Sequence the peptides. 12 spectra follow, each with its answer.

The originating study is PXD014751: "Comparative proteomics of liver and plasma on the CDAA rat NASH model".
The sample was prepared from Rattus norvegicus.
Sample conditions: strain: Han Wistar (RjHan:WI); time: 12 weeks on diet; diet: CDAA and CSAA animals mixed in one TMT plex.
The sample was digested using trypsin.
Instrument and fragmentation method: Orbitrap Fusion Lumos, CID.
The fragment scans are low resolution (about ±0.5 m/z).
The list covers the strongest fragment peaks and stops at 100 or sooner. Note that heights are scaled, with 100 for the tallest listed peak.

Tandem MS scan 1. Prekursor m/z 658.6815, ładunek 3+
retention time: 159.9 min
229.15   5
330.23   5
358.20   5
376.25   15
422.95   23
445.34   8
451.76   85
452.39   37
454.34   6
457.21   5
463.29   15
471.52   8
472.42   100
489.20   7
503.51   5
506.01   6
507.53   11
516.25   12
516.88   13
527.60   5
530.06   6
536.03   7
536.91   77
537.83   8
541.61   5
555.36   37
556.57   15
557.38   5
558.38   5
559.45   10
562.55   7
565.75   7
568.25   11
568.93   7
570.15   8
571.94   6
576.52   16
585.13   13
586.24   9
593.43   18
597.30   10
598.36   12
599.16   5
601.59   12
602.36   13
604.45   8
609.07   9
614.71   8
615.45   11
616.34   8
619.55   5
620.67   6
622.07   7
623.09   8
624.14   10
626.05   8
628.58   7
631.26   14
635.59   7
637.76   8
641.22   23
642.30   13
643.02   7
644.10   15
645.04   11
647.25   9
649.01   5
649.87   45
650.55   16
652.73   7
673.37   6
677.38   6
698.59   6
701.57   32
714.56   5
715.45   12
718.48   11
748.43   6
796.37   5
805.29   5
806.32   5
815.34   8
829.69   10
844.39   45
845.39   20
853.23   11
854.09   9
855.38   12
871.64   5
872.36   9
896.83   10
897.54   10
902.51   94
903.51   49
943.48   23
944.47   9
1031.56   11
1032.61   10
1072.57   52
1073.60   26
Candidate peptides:
#1 [TMT6plex]-GAVEEEVEPSYPILGR: 99%
Elemental formula: C85[13C]4H141N20[15N]O29; Neutral mass: 1973.023 Da; Residues the ladder does not order: G1-A2, P9-S10, P12-I13, L14-R16
Identified fragments: [(555.36, "y5"), (718.48, "y6"), (902.51, "y8"), (451.76, "y8++"), (1031.56, "y9"), (516.25, "y9++"), (565.75, "y10++"), (358.20, "b2"), (457.21, "b3"), (715.45, "b5"), (943.48, "b7"), (472.42, "b7++"), (1072.57, "b8"), (536.91, "b8++"), (815.34, "b13++"), (576.52, "b9-H2O++"), (701.57, "b11-H2O++"), (330.23, "a2"), (844.39, "b6 or y15++"), (903.51, "y8 isotope"), (944.47, "b7 isotope"), (1073.60, "b8 isotope")]

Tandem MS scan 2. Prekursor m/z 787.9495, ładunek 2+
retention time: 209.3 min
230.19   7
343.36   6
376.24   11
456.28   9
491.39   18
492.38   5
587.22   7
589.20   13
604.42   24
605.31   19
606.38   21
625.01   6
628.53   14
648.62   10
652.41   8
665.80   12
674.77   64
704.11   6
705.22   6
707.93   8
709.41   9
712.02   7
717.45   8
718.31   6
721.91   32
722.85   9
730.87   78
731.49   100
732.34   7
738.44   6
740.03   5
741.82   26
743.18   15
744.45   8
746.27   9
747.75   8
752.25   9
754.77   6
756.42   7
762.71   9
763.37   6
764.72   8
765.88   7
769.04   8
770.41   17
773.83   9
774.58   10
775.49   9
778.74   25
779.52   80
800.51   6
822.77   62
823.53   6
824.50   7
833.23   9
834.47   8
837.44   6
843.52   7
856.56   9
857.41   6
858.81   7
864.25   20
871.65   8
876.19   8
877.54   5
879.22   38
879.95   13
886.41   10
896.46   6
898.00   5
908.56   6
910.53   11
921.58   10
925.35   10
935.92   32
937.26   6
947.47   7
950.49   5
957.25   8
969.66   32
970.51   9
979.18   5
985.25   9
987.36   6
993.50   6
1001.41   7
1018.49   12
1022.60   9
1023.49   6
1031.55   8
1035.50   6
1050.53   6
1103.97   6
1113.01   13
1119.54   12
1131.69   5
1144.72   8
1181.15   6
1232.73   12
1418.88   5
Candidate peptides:
#1 [TMT6plex]-LLTAILDSTERN: 99%
Elemental formula: C65[13C]4H120N17[15N]O23; Neutral mass: 1573.884 Da; Residues the ladder does not order: I5-D7, S8-R11
Identified fragments: [(606.38, "y5"), (947.47, "y8"), (1018.49, "y9"), (1119.54, "y10"), (1232.73, "y11"), (343.36, "b1"), (456.28, "b2"), (628.53, "b4"), (969.66, "b7"), (721.91, "b11++"), (970.51, "b7 isotope")]

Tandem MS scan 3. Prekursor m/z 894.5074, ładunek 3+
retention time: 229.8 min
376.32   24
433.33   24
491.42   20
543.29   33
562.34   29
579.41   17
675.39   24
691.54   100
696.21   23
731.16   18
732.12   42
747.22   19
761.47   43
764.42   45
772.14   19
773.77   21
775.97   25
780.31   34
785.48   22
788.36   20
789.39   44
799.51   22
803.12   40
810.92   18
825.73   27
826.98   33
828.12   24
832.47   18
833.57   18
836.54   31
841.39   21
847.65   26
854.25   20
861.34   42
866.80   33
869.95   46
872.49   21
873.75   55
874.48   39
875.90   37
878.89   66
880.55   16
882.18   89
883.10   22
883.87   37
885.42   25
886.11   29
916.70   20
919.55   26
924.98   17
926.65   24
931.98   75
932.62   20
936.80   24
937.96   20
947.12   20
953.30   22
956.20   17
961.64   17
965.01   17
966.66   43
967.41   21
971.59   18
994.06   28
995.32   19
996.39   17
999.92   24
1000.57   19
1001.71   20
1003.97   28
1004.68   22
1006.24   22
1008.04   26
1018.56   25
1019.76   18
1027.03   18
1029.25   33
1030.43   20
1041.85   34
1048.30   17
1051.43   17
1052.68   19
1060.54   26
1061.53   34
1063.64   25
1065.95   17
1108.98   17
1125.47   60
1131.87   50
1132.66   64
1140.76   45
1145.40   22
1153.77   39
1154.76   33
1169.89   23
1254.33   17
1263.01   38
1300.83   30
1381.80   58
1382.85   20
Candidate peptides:
#1 [TMT6plex]-VTLPGVSGDVNLPEIATGGLEGK[TMT6plex]: 90%
Elemental formula: C113[13C]8H203N27[15N]2O38; Neutral mass: 2680.500 Da; Residues the ladder does not order: V1-L3, P4-V10, N11-L12, P13-I15, A16-T17
Identified fragments: [(376.32, "y1"), (433.33, "y2"), (562.34, "y3"), (675.39, "y4"), (789.39, "y6"), (961.64, "y8"), (1300.83, "y11"), (764.42, "y13++"), (543.29, "b3"), (1381.80, "b12"), (691.54, "b12++"), (861.34, "b15++"), (947.12, "b17++"), (1003.97, "b19++"), (1060.54, "b20++"), (1125.47, "b21++"), (1153.77, "b22++"), (872.49, "y7-H2O"), (966.66, "b18-H2O++"), (1382.85, "b12 isotope")]

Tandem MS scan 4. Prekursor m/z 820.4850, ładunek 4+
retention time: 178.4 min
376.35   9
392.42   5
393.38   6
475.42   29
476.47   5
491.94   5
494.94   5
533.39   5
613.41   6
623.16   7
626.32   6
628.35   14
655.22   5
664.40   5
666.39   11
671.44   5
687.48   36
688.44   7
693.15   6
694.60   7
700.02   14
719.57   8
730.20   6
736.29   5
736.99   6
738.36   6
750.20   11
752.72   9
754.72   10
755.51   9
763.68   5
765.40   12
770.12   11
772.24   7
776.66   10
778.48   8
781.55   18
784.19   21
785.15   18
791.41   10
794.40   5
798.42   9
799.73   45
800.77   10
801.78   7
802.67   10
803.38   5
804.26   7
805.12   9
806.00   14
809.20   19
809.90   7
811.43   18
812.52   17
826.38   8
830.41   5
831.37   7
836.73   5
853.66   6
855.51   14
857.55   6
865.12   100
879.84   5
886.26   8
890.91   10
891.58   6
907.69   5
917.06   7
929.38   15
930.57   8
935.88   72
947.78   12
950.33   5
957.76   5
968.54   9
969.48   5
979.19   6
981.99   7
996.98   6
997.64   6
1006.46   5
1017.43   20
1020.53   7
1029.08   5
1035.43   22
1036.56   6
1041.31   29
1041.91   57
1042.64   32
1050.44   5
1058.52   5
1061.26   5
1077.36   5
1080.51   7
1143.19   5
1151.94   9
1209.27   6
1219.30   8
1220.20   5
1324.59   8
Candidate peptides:
#1 [TMT6plex]-YTEQITSEK[TMT6plex]LELVK[TMT6plex]LEPDVK[TMT6plex]: 99%
Elemental formula: C138[13C]16H256N28[15N]4O44; Neutral mass: 3277.911 Da; Residues the ladder does not order: T2-K9, L10-E11, V13-E16, P17-D18
Identified fragments: [(376.35, "y1"), (475.42, "y2"), (687.48, "y4"), (750.20, "y9++"), (393.38, "b1"), (770.12, "b9++"), (890.91, "b11++"), (947.78, "b12++"), (865.12, "b16+++"), (935.88, "b18+++"), (798.42, "y5-H2O"), (929.38, "y18+++ or y6"), (476.47, "y2 isotope"), (688.44, "y4 isotope")]

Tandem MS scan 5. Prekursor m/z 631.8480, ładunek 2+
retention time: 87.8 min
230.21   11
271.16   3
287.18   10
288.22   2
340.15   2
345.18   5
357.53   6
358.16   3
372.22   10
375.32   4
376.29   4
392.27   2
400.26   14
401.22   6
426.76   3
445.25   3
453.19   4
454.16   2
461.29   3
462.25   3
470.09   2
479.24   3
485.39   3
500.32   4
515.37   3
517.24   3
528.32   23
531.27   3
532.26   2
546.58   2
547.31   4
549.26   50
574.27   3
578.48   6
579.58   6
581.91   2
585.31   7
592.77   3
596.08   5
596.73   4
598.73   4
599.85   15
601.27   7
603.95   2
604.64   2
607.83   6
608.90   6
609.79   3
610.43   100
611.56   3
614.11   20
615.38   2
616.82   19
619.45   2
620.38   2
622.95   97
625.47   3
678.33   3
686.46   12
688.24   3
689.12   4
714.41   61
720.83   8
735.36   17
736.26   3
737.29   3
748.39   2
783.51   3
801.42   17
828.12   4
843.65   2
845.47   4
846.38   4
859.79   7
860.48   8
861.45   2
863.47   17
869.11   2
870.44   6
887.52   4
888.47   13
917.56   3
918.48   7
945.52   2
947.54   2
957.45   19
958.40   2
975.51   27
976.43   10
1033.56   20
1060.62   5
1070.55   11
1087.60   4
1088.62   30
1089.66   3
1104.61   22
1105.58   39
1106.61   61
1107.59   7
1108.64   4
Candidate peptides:
#1 [TMT6plex]-GLQGESSSLR: 99%
Elemental formula: C49[13C]4H92N15[15N]O19; Neutral mass: 1261.681 Da; Residues the ladder does not order: none
Identified fragments: [(288.22, "y2"), (375.32, "y3"), (462.25, "y4"), (549.26, "y5"), (678.33, "y6"), (735.36, "y7"), (863.47, "y8"), (287.18, "b1"), (400.26, "b2"), (528.32, "b3"), (585.31, "b4"), (714.41, "b5"), (801.42, "b6"), (888.47, "b7"), (975.51, "b8"), (1088.62, "b9"), (271.16, "y2-NH3"), (358.16, "y3-NH3"), (445.25, "y4-NH3"), (531.27, "y5-H2O"), (845.47, "y8-H2O"), (783.51, "b6-H2O"), (870.44, "b7-H2O"), (957.45, "b8-H2O"), (1070.55, "b9-H2O"), (372.22, "a2"), (500.32, "a3"), (860.48, "a7"), (1060.62, "a9"), (622.95, "precursor-H2O++"), (736.26, "y7 isotope"), (1089.66, "b9 isotope")]

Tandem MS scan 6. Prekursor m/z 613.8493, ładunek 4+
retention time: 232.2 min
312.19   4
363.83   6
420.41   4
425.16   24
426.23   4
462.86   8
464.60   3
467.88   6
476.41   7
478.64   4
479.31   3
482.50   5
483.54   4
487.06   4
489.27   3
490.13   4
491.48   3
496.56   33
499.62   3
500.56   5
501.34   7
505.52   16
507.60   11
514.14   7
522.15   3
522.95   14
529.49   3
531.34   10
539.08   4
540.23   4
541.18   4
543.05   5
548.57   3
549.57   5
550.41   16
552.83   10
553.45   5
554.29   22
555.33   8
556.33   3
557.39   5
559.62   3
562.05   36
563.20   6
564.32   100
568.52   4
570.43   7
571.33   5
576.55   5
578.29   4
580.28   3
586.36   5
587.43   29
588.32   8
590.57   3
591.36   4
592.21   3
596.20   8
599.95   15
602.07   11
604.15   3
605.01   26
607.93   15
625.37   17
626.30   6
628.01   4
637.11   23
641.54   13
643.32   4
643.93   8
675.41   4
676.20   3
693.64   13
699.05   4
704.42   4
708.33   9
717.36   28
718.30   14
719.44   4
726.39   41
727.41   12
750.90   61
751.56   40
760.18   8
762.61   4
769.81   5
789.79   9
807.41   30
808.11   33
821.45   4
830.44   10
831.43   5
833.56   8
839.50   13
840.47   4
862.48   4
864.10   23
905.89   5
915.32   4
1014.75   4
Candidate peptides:
#1 [TMT6plex]-GEDGVK[TMT6plex]EVLDILTAELHR: 99%
Elemental formula: C102[13C]8H184N26[15N]2O34; Neutral mass: 2451.368 Da; Residues the ladder does not order: G1-D3, G4-K6, H17-R18
Identified fragments: [(312.19, "y2"), (425.16, "y3"), (554.29, "y4"), (625.37, "y5"), (726.39, "y6"), (839.50, "y7"), (641.54, "y15+++"), (531.34, "b3"), (522.95, "b6++"), (587.43, "b7++"), (637.11, "b8++"), (693.64, "b9++"), (750.90, "b10++"), (807.41, "b11++"), (864.10, "b12++"), (821.45, "y7-H2O"), (426.23, "y3 isotope"), (555.33, "y4 isotope"), (626.30, "y5 isotope"), (727.41, "y6 isotope"), (840.47, "y7 isotope")]

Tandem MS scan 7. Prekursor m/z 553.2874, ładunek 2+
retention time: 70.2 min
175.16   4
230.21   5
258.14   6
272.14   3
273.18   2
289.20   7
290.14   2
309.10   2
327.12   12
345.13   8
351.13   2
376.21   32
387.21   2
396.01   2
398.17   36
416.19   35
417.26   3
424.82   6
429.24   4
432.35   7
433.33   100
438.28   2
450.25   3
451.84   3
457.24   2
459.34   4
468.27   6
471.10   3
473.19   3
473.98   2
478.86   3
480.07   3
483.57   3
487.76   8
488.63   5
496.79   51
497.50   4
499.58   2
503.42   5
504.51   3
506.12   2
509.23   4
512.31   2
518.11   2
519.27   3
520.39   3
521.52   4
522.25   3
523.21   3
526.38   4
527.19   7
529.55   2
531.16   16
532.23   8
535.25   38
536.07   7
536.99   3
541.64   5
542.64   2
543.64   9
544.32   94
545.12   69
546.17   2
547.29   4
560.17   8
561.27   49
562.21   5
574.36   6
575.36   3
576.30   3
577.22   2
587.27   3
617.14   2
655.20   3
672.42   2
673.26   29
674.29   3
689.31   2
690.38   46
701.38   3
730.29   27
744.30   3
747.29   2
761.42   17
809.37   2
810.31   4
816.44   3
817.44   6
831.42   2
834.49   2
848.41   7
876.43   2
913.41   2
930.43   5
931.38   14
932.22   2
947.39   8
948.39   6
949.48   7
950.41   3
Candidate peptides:
#1 [Acetyl]-AGSSAEQGK[TMT6plex]: 99%
Elemental formula: C42[13C]4H77N12[15N]O18; Neutral mass: 1104.560 Da; Residues the ladder does not order: G2-S3
Identified fragments: [(376.21, "y1"), (433.33, "y2"), (561.27, "y3"), (690.38, "y4"), (761.42, "y5"), (848.41, "y6"), (496.79, "y8++"), (258.14, "b3"), (345.13, "b4"), (416.19, "b5"), (673.26, "b7"), (730.29, "b8"), (327.12, "b4-H2O"), (398.17, "b5-H2O"), (527.19, "b6-H2O"), (544.32, "precursor-H2O++"), (417.26, "b5 isotope"), (562.21, "y3 isotope"), (674.29, "b7 isotope")]

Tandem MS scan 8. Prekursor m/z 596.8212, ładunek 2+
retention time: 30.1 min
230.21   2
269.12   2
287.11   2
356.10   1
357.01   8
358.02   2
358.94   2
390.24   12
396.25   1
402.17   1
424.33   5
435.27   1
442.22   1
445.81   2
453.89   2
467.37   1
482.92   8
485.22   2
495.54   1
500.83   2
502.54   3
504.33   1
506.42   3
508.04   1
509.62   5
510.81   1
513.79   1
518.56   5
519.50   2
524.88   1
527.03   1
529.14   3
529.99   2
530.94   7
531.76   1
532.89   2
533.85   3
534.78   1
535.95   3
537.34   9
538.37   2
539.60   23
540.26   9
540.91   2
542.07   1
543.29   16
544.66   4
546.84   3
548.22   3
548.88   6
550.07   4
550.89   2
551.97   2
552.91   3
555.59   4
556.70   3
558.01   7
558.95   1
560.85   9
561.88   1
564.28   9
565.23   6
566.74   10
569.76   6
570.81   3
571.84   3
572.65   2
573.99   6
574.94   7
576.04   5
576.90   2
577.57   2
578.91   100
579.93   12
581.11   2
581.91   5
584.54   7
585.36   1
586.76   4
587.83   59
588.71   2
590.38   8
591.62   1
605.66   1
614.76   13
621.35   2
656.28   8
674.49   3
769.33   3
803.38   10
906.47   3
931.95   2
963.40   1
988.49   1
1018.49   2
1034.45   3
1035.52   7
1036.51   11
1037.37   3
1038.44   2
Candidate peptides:
#1 [TMT6plex]-GHIHESQR: 99%
Elemental formula: C47[13C]4H82N17[15N]O15; Neutral mass: 1191.628 Da; Residues the ladder does not order: S6-Q7
Identified fragments: [(390.24, "y3"), (656.28, "y5"), (769.33, "y6"), (906.47, "y7"), (287.11, "b1"), (424.33, "b2"), (537.34, "b3"), (674.49, "b4"), (803.38, "b5"), (1018.49, "b7"), (587.83, "precursor-H2O++"), (538.37, "b3 isotope")]

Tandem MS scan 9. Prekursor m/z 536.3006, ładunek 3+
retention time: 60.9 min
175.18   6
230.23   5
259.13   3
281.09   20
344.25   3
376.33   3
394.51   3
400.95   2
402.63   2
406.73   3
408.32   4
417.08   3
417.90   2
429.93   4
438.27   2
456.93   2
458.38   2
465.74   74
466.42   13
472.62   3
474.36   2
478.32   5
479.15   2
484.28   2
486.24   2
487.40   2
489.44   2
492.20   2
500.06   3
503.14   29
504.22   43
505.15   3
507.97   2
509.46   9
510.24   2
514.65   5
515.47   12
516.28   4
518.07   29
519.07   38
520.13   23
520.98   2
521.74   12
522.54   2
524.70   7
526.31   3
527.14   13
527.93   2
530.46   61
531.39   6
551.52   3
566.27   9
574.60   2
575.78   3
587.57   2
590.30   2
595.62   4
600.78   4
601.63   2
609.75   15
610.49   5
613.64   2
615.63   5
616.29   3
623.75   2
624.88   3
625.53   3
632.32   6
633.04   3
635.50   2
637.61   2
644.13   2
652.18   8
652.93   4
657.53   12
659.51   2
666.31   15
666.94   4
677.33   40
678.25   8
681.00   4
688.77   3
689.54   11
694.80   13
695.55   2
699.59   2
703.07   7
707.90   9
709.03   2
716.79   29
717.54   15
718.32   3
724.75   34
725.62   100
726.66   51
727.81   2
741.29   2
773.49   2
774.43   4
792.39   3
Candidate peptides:
#1 [TMT6plex]-NNK[TMT6plex]DSNSLTR: 99%
Elemental formula: C60[13C]8H117N19[15N]2O23; Neutral mass: 1605.880 Da; Residues the ladder does not order: N2-K3
Identified fragments: [(175.18, "y1"), (590.30, "y5"), (677.33, "y6"), (792.39, "y7"), (344.25, "b1"), (465.74, "b4++"), (509.46, "b5++"), (566.27, "b6++"), (609.75, "b7++"), (666.31, "b8++"), (716.79, "b9++"), (657.53, "b8-H2O++"), (707.90, "b9-H2O++"), (530.46, "precursor-H2O+++"), (678.25, "y6 isotope")]

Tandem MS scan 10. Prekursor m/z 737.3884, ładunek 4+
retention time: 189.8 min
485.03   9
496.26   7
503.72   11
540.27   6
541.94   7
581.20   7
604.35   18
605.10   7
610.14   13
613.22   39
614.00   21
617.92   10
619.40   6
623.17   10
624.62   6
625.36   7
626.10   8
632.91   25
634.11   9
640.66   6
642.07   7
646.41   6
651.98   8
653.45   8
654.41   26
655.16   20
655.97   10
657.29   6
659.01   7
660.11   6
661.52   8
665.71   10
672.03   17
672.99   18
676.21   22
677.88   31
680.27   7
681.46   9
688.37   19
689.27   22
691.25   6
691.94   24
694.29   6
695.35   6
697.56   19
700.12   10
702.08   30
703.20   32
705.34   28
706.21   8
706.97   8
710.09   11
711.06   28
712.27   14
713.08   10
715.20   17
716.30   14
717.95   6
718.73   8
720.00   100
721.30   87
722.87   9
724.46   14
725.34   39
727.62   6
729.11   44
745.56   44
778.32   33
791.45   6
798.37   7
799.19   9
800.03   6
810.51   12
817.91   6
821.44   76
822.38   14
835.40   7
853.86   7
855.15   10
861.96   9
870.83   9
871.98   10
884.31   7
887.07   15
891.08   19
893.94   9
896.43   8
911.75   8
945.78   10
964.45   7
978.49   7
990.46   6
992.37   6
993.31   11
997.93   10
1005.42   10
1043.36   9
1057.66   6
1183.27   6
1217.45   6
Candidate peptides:
#1 [TMT6plex]-AYAAVEEDEVSLSEGEAIEVIHK[TMT6plex]: 90%
Elemental formula: C124[13C]8H210N28[15N]2O45; Neutral mass: 2945.524 Da; Residues the ladder does not order: A1-E9, S13-E19, V20-K23
Identified fragments: [(725.34, "y4"), (721.30, "y11++"), (821.44, "y13++"), (870.83, "y14++"), (697.56, "b11++"), (496.26, "y2-NH3"), (705.34, "b5 or y17+++")]

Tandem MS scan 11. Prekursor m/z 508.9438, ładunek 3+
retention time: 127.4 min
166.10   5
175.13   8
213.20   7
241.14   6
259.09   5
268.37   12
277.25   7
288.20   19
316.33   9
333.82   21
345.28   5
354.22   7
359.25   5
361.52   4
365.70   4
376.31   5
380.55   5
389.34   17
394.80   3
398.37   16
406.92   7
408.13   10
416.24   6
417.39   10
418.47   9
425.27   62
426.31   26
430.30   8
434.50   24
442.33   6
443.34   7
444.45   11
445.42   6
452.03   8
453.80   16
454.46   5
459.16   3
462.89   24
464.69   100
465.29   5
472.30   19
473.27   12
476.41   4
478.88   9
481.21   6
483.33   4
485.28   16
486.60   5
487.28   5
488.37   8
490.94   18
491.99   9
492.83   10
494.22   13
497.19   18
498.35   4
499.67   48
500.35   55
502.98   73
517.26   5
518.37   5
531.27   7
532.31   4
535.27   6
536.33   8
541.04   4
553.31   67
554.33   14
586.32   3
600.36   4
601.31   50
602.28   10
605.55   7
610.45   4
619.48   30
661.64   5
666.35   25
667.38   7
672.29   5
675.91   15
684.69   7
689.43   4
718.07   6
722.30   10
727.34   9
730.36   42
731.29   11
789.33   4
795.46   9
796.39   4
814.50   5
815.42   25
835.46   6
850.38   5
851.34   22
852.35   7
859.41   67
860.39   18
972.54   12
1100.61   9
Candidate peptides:
#1 [TMT6plex]-ELEEELQHLR: 99%
Elemental formula: C63[13C]4H110N17[15N]O22; Neutral mass: 1523.810 Da; Residues the ladder does not order: none
Identified fragments: [(175.13, "y1"), (288.20, "y2"), (425.27, "y3"), (553.31, "y4"), (666.35, "y5"), (333.82, "y5++"), (795.46, "y6"), (398.37, "y6++"), (462.89, "y7++"), (359.25, "b1"), (472.30, "b2"), (601.31, "b3"), (730.36, "b4"), (859.41, "b5"), (430.30, "b5++"), (972.54, "b6"), (1100.61, "b7"), (619.48, "b8++"), (675.91, "b9++"), (535.27, "y4-H2O"), (453.80, "y7-H2O++"), (502.98, "precursor-H2O+++"), (554.33, "y4 isotope"), (602.28, "b3 isotope"), (667.38, "y5 isotope"), (731.29, "b4 isotope"), (796.39, "y6 isotope"), (860.39, "b5 isotope")]

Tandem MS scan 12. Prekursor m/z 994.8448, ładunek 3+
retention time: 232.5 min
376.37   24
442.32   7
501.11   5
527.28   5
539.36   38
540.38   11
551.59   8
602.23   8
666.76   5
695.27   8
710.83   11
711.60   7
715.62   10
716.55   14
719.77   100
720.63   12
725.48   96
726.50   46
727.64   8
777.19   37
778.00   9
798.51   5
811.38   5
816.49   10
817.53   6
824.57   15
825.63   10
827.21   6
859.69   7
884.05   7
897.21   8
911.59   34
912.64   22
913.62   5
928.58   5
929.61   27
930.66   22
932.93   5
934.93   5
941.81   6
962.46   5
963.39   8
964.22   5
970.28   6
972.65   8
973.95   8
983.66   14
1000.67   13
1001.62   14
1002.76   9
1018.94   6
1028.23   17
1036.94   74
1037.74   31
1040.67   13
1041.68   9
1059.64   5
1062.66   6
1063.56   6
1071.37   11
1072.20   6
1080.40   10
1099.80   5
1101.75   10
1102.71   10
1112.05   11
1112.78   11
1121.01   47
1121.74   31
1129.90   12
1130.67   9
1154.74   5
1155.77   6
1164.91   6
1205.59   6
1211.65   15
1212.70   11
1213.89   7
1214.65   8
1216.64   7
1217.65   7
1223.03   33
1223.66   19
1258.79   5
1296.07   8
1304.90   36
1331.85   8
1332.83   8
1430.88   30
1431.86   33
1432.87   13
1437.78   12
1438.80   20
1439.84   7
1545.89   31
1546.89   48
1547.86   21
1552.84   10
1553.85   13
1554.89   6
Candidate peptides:
#1 [TMT6plex]-LVC[Carbamidomethyl]LTLATDDVDPEGNESVWYK[TMT6plex]: 99%
Elemental formula: C127[13C]8H210N28[15N]2O43S; Neutral mass: 2981.513 Da; Residues the ladder does not order: L1-V2, C3-T5, P13-E14
Identified fragments: [(376.37, "y1"), (539.36, "y2"), (725.48, "y3"), (824.57, "y4"), (911.59, "y5"), (1040.67, "y6"), (1154.74, "y7"), (1211.65, "y8"), (1437.78, "y10"), (719.77, "y10++"), (1552.84, "y11"), (777.19, "y11++"), (884.05, "y13++"), (442.32, "b2"), (816.49, "b5"), (929.61, "b6"), (1000.67, "b7"), (1101.75, "b8"), (1216.64, "b9"), (1331.85, "b10"), (1430.88, "b11"), (1545.89, "b12"), (1036.94, "b17++"), (1080.40, "b18++"), (1129.90, "b19++"), (1223.03, "b20++"), (798.51, "b5-H2O"), (540.38, "y2 isotope"), (726.50, "y3 isotope"), (912.64, "y5 isotope"), (1041.68, "y6 isotope"), (1212.70, "y8 isotope"), (1332.83, "b10 isotope"), (1431.86, "b11 isotope")]